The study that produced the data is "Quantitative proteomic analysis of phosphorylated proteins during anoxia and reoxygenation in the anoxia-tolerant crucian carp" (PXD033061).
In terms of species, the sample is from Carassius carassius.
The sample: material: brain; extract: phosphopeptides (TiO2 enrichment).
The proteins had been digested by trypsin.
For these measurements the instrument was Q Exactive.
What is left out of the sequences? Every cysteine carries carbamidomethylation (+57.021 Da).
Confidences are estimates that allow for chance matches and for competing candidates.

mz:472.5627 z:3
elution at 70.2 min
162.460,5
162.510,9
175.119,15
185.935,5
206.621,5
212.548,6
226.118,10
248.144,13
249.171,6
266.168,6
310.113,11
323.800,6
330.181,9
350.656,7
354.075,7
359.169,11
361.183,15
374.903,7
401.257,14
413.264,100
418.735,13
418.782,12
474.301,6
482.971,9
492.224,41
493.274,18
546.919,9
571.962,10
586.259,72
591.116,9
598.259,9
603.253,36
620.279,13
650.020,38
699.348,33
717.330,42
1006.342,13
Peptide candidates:
* N(deam)GHYIIPQMADR	0.95
PTMs: deamidation on N1; Calculated mass: 1414.6663 Da; Share of listed intensity explained: 47%; Cleavages seen: 7 of 11; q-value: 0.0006; Precursor neutral mass: 1414.666 Da
Fragment ions: y1 (175.119), y3 (361.183), y4 (492.224), y5 (620.279), y6 (717.330), y6^2+ (359.169), b3 (310.113), b5 (586.259), b6 (699.348), y5-17 (603.253), y6-17^2+ (350.656), int(PQ) (226.118)